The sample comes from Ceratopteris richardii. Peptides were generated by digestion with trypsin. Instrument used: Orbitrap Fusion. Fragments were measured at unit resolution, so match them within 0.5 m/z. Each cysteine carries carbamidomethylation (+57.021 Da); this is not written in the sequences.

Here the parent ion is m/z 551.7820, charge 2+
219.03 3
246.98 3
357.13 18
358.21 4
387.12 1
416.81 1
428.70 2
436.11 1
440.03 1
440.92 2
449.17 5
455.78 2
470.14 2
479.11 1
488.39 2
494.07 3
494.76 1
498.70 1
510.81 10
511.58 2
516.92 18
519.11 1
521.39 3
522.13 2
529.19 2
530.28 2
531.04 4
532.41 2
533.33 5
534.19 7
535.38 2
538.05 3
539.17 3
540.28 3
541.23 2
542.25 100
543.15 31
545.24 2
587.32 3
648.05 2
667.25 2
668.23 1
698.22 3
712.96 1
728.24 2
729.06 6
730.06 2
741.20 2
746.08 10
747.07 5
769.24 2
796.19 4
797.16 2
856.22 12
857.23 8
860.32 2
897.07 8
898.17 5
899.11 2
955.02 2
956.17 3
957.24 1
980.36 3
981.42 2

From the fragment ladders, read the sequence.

For precursor m/z 551.7820 and charge 2+: neutral mass 1101.549 Da.

We read the y series from the C-terminus, starting from water plus a proton (19.018):
y ion 357.13: +338.11 = a gap (residues unknown)
y ion 470.14: +113.01 = L/I
y ion 698.22: +228.08 = a gap that may be D + L/I, or E + V, or M + P, or N + N (this step gives no order)
y ion 769.24: +71.02 = A
y ion 856.22: +86.98 = S
The last y ion falls 246.34 short of MH+, which corresponds to a gap that may be D + M, or F + V, or M(+15.99) + V (this step gives no order)

b series, read from the N-terminus, beginning at a proton (1.007):
b2 246.98: +245.97 = a gap that may be D + M, or F + V, or M(+15.99) + V (this step gives no order)
b ion 746.08: +499.10 = a gap (residues unknown)
b ion 956.17: +210.09 = a gap that may be L/I + P (this step gives no order)
From the last b ion to the whole peptide (MH+ - H2O): 128.38 = K/Q

These steps get as far as (245.97 Da)SA(228.08 Da)L(210.09 Da)(K/Q), leaving the gaps open. L is written for L/I.

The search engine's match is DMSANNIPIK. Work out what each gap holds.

- DM: calculated 246.067, observed 245.97
- NN: calculated 228.086, observed 228.08
- PI: calculated 210.137, observed 210.09
Its calculated mass is 1101.549 Da, and the precursor gives 1101.549.

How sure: almost certain, 99%
Annotated peaks: 357.13 = y3 | 470.14 = y4 | 698.22 = y6 | 769.24 = y7 | 856.22 = y8 | 494.07 = y9^2+ | 246.98 = b2 | 746.08 = b7 | 956.17 = b9 | 729.06 = b7-NH3 | 358.21 = y3 13C | 730.06 = b7-NH3 13C | 747.07 = b7 13C | 857.23 = y8 13C | 957.24 = b9 13C